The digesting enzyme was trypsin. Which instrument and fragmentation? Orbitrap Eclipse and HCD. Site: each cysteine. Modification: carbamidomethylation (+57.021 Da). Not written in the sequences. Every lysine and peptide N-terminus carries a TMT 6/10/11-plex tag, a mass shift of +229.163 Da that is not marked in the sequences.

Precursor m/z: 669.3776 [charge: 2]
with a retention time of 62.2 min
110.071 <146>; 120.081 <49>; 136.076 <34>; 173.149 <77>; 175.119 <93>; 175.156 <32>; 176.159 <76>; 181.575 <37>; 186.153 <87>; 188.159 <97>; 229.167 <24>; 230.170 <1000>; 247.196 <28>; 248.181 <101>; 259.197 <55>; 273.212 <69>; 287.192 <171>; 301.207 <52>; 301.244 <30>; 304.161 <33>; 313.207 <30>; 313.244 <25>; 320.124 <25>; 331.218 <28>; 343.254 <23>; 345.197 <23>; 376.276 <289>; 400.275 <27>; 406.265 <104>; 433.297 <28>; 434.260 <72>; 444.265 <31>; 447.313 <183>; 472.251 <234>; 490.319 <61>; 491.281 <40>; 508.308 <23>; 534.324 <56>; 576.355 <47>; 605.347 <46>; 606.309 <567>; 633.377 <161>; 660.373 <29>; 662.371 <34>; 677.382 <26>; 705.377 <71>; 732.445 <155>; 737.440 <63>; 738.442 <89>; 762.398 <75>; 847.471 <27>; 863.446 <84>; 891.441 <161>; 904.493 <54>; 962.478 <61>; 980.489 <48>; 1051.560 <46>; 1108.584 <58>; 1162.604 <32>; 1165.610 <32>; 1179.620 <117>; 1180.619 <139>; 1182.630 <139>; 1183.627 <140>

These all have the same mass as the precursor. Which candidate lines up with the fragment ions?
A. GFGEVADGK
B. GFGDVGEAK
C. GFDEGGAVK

The answer is B. In terms of matched b and y ions, the counts are 9 for A, 16 for B and 6 for C.

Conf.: 99%
Labelled peaks: 230.170 = whole tag, 606.309 = b(4), 376.276 = y(1), 447.313 = y(2), 287.192 = b(1), 891.441 = b(7), 633.377 = y(4), 732.445 = y(5), 406.265 = a(2), 863.446 = a(7), 762.398 = b(6), 434.260 = b(2), 705.377 = b(5), 962.478 = b(8), 259.197 = a(1), 904.493 = y(7), 120.081 = imm F, 576.355 = y(3), 1051.560 = y(8), 491.281 = b(3), 660.373 = prec-H2O²⁺, 847.471 = y(6), 677.382 = a(5), 320.124 = internal FGD